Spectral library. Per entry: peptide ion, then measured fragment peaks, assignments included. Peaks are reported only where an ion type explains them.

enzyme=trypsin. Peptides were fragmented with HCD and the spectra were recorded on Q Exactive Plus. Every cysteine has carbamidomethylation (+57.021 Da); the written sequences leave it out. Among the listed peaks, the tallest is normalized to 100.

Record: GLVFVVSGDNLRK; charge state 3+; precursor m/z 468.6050
120.080 73 imm F
129.102 12 y1-H2O
130.086 5 y1-NH3
143.117 99 a2
147.112 8 y1
159.112 5 int. VS-CO
171.112 43 b2
171.148 27 int. VV-CO
187.107 8 int. VS
199.143 11 int. VV
219.148 99 int. VF-CO
247.143 82 int. VF
270.180 12 b3
346.211 13 int. VFV
351.697 5 y6^2+
395.212 25 y7^2+
444.746 23 y8^2+
494.281 15 y9^2+
530.338 19 y4
567.814 9 y10^2+
645.370 5 y5
702.386 27 y6
771.405 5 y7-H2O
772.395 6 y7-NH3
789.417 100 y7
871.464 4 y8-NH3
888.485 71 y8
987.553 15 y9
Match probability: 0.99

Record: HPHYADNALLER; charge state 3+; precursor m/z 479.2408
102.055 9 imm E
110.071 83 imm H
136.075 89 imm Y
158.092 9 y1-NH3
175.119 56 y1
235.119 47 b2
268.124 17 b4^2+
287.134 11 y2-NH3
301.131 11 int. HY
304.161 27 y2
354.166 57 b3-H2O
361.155 27 b6^2+
372.178 27 b3
409.664 16 b7-NH3^2+
417.244 100 y3
418.177 39 b7^2+
530.328 72 y4
601.368 26 y5
703.292 10 b6-H2O
715.409 15 y6
830.435 13 y7
835.344 10 b7
906.377 9 b8
Match probability: 0.99

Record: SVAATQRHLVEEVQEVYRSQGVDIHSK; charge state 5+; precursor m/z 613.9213
234.144 12 y2
258.143 13 b3
371.201 14 y3
482.768 17 b9^2+
484.285 19 y4
532.303 15 b10^2+
596.822 30 b11^2+
599.310 21 y5
645.329 36 y11^2+
661.343 100 b12^2+
694.865 25 y12^2+
710.875 27 b13^2+
750.378 13 y13-H2O^2+
759.383 42 y13^2+
814.898 23 y14-NH3^2+
823.410 13 y14^2+
851.434 12 b8
Match probability: 0.99